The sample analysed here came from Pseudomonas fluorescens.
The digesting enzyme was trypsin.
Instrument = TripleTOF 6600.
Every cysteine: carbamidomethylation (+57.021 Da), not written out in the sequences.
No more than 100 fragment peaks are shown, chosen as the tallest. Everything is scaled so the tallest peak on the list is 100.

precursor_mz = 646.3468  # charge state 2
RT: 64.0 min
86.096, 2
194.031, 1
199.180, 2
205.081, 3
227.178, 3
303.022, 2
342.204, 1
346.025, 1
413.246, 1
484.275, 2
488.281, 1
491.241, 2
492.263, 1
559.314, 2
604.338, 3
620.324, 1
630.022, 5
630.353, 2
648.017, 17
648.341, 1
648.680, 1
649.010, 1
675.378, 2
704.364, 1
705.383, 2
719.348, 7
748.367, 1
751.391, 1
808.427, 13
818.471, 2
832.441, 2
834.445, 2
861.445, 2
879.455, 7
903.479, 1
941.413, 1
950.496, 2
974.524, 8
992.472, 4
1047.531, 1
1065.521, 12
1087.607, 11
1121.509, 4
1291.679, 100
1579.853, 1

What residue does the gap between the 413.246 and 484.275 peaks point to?
That is a gap of 71.029, so it matches alanine (A) (residue mass 71.037).

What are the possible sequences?
1. LLDAAGYKAAIGE - confident, 99%

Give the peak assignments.
immonium L/I 86.096 | a2 199.180 | y2 205.081 | b2 227.178 | b3 342.204 | b4 413.246 | b5 484.275 | b7 704.364 | y7 751.391 | y8 808.427 | b8 832.441 | y9-H2O 861.445 | y9 879.455 | b9 903.479 | y10 950.496 | b10 974.524 | y11-H2O 1047.531 | y11 1065.521 | b11 1087.607 | precursor 1291.679

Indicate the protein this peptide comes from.
Glycine cleavage system H protein (gcvH-1, A0A379IL42), residues 115 to 127; it is shared, with other genes numbering 3.

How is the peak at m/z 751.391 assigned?
The ion at m/z 751.391 is y7, corresponding to the last 7 residues (YKAAIGE), charge 1+.

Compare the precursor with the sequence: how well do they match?
Calc. m/z 646.3483, error -2.3 ppm.